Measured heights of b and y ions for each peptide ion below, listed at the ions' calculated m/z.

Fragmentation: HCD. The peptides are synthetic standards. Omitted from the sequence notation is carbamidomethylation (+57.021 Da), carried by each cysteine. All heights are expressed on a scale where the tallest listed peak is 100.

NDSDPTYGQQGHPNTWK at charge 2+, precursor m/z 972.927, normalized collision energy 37
147.11 10 y1
230.08 55 b2
317.11 5 b3
333.19 22 y2
432.14 16 b4
434.24 12 y3
548.28 11 y4
576.78 3 y10++
645.34 100 y5
658.31 5 y11++
757.36 6 y13++
782.39 6 y6
793.30 3 b7
839.42 17 y7
967.47 6 y8
1152.55 21 y10
1315.62 7 y11
1416.67 4 y12
1513.72 8 y13

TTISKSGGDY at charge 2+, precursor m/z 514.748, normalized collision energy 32
182.08 21 y1
203.10 42 b2
297.11 6 y2
354.13 2 y3
403.22 1 b4
411.15 1 y4
413.70 2 y8++
498.18 10 y5
618.35 1 b6
626.28 23 y6
713.31 100 y7
826.39 77 y8
847.42 5 b9
927.44 8 y9

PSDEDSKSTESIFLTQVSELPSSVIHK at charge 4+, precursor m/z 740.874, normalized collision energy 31
147.11 4 y1
185.09 5 b2
284.17 11 y2
300.12 3 b3
384.22 25 y7++
397.26 5 y3
399.23 2 y11+++
429.16 1 b4
440.77 4 y8++
496.32 1 y4
538.72 1 b10++
544.19 7 b5
582.24 4 b11++
583.36 2 y5
598.34 1 y11++
631.22 1 b6
638.78 11 b12++
670.39 6 y6
712.31 18 b13++
759.32 4 b7
767.44 100 y7
768.86 9 b14++
769.43 6 y14++
819.38 9 b15++
880.53 13 y8
883.41 14 b16++
932.94 4 b17++
976.46 2 b18++
1009.57 10 y9
1040.98 3 b19++
1076.44 3 b10
1096.60 27 y10
1163.47 3 b11
1195.67 6 y11
1276.55 5 b12
1423.62 3 b13
1536.71 1 b14

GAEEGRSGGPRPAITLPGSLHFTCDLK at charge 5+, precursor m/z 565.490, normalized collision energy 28
129.07 38 b2
147.11 13 y1
258.11 5 b3
260.20 50 y2
425.54 36 y11+++
460.72 15 y7++
517.27 6 b16+++
535.25 3 y4
560.78 6 y9++
589.29 12 y10++
611.80 8 b13++
636.30 9 y5
637.81 100 y11++
668.34 30 b14++
694.36 8 y12++
718.87 42 b15++
775.41 21 b16++
783.37 15 y6
823.93 4 b17++
920.43 7 y7

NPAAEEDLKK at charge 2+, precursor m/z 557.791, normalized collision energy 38
147.11 97 y1
212.10 67 b2
275.21 39 y2
283.14 42 b3
500.77 90 y9++
503.32 22 y4
632.36 20 y5
761.40 20 y6
832.44 100 y7
903.48 40 y8

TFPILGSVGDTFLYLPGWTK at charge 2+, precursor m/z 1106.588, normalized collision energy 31
147.11 7 y1
248.16 7 y2
249.12 19 b2
346.18 15 b3
434.24 6 y3
459.26 5 b4
491.26 5 y4
588.31 100 y5
629.37 1 b6
701.40 18 y6
864.46 9 y7
977.55 3 y8
987.51 2 b10
1124.61 2 y9
1225.66 2 y10
1235.63 1 b12
1397.71 5 y12
1496.78 2 y13
1583.81 2 y14
1640.83 3 y15

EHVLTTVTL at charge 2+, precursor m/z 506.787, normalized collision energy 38
132.10 53 y1
233.15 74 y2
267.11 73 b2
332.22 2 y3
366.18 100 b3
479.26 31 b4
534.31 4 y5
580.31 10 b5
681.36 13 b6
780.43 3 b7

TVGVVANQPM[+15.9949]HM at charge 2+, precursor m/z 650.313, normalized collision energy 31
201.12 73 b2
258.14 100 b3
287.12 25 y2
357.21 46 b4
422.68 2 y7++
434.15 4 y3
456.28 9 b5
472.21 8 y8++
527.32 2 b6
531.21 96 y4
550.25 2 y10++
659.26 6 y5
769.42 4 b8
773.31 33 y6
844.34 73 y7
943.41 83 y8
1042.48 7 y9
1099.50 76 y10

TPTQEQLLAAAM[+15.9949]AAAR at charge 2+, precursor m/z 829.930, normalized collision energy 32
175.12 16 y1
199.11 44 b2
246.16 10 y2
300.16 13 b3
388.23 17 y4
428.21 37 b4
535.27 14 y5
557.26 36 b5
606.30 30 y6
677.34 56 y7
685.32 23 b6
730.88 2 y14++
748.38 100 y8
779.41 17 y15++
861.46 88 y9
974.55 51 y10
982.52 5 b9
1053.56 4 b10
1102.60 48 y11
1231.65 40 y12
1342.67 5 b13
1359.70 16 y13
1460.75 16 y14

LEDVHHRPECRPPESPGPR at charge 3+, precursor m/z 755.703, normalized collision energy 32
175.12 25 y1
358.16 13 b3
513.28 24 y5
576.78 88 y10++
594.29 13 b5
689.83 35 y12++
715.34 56 b11++
836.41 100 y14++
836.43 100 y8
876.92 33 b14++
920.43 14 b15++
997.47 18 b17++
1113.54 29 b9